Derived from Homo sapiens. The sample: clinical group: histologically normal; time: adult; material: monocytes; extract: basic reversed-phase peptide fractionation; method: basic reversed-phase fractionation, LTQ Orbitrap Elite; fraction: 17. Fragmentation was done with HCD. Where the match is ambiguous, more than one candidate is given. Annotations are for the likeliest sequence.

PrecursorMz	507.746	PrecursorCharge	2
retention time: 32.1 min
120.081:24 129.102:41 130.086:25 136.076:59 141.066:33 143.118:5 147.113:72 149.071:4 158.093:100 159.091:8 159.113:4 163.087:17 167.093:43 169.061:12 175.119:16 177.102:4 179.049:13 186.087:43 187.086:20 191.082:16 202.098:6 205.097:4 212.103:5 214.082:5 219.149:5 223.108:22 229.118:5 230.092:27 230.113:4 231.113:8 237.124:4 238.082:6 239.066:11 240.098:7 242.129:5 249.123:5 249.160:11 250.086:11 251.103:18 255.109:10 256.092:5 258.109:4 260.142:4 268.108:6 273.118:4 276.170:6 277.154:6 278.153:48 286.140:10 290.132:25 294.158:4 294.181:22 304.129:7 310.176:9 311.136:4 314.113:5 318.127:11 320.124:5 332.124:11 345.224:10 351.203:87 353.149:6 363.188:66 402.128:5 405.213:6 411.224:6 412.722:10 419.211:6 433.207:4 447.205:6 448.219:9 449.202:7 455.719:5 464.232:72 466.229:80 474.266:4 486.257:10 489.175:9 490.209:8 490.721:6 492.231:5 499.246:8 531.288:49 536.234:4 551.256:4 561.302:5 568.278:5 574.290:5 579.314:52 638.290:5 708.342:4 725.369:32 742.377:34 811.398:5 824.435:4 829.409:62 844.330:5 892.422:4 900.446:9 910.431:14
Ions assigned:
147.113 → y1
294.181 → y2
351.203 → y3
466.229 → y4
579.314 → y5
742.377 → y6
829.409 → y7
900.446 → y8
186.087 → b2
273.118 → b3
129.102 → y1-H2O
130.086 → y1-NH3
276.170 → y2-H2O
277.154 → y2-NH3
448.219 → y4-H2O
449.202 → y4-NH3
561.302 → y5-H2O
811.398 → y7-H2O
169.061 → b2-NH3
255.109 → b3-H2O
256.092 → b3-NH3
158.093 → a2
177.102 → internal-GF-CO
205.097 → internal-GF
223.108 → internal-SY-CO
229.118 → internal-ID
251.103 → internal-SY
286.140 → internal-IDG
320.124 → internal-DGF
433.207 → internal-IDGF
120.081 → immonium F
136.076 → immonium Y
Possible sequences:
1. NASYIDGFK [very likely, 90%]
PTMs: none
Molecular formula: C46H67N11O15
Calculated mass: 1013.4818 Da
Intensity explained: 51%
Backbone bonds with an ion: 8 of 8
From protein: Receptor-type tyrosine-protein phosphatase C (PTPRC, P08575)
Neutral mass: 1013.477 Da
Residues the ladder does not order: none